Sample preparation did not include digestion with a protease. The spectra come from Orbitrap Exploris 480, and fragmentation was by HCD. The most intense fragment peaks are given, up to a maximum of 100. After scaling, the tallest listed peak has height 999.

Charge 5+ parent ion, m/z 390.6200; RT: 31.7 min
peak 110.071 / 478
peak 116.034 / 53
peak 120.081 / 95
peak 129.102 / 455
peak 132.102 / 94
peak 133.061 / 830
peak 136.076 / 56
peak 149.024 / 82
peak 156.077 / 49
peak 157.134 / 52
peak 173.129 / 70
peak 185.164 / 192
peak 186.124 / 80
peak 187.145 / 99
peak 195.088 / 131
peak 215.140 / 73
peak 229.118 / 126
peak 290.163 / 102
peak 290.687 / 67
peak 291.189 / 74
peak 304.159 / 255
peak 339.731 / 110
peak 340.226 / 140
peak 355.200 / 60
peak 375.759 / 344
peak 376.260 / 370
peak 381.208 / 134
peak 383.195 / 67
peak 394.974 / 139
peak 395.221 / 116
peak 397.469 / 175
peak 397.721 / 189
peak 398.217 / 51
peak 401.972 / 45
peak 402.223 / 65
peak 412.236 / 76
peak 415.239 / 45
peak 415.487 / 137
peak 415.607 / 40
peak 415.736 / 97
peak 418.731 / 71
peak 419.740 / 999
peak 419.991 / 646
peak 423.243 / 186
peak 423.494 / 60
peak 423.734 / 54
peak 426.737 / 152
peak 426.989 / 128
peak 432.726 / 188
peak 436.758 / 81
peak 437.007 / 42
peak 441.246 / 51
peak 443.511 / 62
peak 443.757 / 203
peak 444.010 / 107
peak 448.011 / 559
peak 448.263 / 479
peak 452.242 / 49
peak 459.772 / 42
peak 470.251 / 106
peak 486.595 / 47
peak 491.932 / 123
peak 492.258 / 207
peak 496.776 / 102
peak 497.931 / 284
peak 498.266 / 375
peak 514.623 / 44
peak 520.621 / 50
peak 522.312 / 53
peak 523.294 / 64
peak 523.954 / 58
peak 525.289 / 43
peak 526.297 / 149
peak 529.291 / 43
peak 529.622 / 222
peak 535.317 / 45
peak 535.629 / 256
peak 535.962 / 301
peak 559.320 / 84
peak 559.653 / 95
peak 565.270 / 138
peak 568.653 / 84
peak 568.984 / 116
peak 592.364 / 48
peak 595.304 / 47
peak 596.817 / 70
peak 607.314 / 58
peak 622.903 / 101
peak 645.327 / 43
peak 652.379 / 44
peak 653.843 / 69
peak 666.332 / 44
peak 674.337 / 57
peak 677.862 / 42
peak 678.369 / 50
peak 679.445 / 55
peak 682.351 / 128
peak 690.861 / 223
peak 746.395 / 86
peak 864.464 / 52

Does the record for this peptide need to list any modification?
Modifications to report: none.

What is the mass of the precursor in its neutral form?
1948.064 Da, found by subtracting 1.00728 from the m/z and multiplying the difference by 5.

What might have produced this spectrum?
HGKFHGTVKAENGKLVIN (99%)

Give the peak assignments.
[(133.061, "y1"), (448.263, "y13³⁺"), (110.071, "imm H"), (498.266, "b14³⁺ M+1"), (535.962, "b15³⁺ M+1"), (497.931, "b14³⁺"), (535.629, "b15³⁺"), (304.159, "b5²⁺"), (443.757, "y8²⁺"), (432.726, "b8²⁺"), (195.088, "b2"), (682.351, "b13²⁺"), (229.118, "y2-NH3"), (568.984, "b16³⁺ M+1"), (470.251, "b4"), (496.776, "b9²⁺"), (120.081, "imm F"), (746.395, "b14²⁺"), (568.653, "b16³⁺"), (596.817, "b11²⁺"), (653.843, "b12²⁺"), (383.195, "b7²⁺"), (523.294, "b10-H2O²⁺"), (355.200, "b10³⁺"), (607.314, "b5"), (116.034, "y1-NH3"), (864.464, "b8"), (398.217, "b11³⁺"), (452.242, "b4-H2O"), (645.327, "b12-NH3²⁺")]

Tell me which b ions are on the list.
b2, b4, b5, b7, b8, b9, b10, b11, b12, b13, b14, b15 and b16.

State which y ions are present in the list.
y1, y8 and y13.